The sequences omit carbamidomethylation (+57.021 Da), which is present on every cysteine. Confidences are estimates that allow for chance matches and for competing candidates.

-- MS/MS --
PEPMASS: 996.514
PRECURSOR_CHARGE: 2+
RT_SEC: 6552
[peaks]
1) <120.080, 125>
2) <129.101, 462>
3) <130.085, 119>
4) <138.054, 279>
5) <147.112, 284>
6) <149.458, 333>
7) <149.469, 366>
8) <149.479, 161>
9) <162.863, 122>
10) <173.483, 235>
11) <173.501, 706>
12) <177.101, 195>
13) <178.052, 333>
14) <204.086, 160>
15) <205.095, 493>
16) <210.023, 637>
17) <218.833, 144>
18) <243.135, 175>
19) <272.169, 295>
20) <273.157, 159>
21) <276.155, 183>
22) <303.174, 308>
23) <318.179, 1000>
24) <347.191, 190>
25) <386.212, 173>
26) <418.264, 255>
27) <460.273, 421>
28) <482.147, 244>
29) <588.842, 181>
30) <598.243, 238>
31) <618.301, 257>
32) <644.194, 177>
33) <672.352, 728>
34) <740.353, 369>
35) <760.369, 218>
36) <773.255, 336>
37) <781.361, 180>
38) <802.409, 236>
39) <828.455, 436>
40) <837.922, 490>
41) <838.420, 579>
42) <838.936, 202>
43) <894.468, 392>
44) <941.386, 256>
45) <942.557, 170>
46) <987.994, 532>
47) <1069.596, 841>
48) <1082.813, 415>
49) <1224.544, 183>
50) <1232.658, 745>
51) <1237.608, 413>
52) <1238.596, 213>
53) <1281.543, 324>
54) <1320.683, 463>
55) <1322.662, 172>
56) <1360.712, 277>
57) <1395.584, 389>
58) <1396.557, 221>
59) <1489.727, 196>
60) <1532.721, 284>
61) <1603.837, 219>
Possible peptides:
  GFLANEQYGALRPDLAEK [near certain, 99%]
Mods: none
Chemical formula: C89H138N24O28
Cleavages seen: 12 of 17
Protein: 5'(3')-deoxyribonucleotidase, cytosolic type (Nt5c, Q9JM14)
Protein positions: 45-62
Precursor neutral mass: 1991.013 Da
Residues whose order the peaks leave open: G1-F2, N5-E6, G9-L11, P13-D14
Peak identities: 120.080: imm. F, 129.101: y_1-H2O, 130.085: y_1-NH3, 147.112: y_1, 177.101: a_2, 205.095: b_2, 276.155: y_2, 318.179: b_3, 347.191: y_3, 460.273: y_4, 672.352: y_6, 760.369: b_7, 802.409: y_14++, 828.455: y_7, 837.922: y_15++, 838.420: y_15++ M+1, 894.468: y_16++, 987.994: prec-NH3++, 1069.596: y_10, 1232.658: y_11, 1320.683: b_12, 1360.712: y_12, 1532.721: b_14

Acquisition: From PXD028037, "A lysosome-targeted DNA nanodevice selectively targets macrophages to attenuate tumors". Sample origin: Mus musculus. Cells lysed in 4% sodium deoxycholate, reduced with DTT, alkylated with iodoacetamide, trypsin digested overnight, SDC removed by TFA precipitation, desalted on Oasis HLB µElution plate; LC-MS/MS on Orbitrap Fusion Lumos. Protease used: trypsin. Precursors were fragmented using HCD; instrument: Orbitrap Fusion Lumos.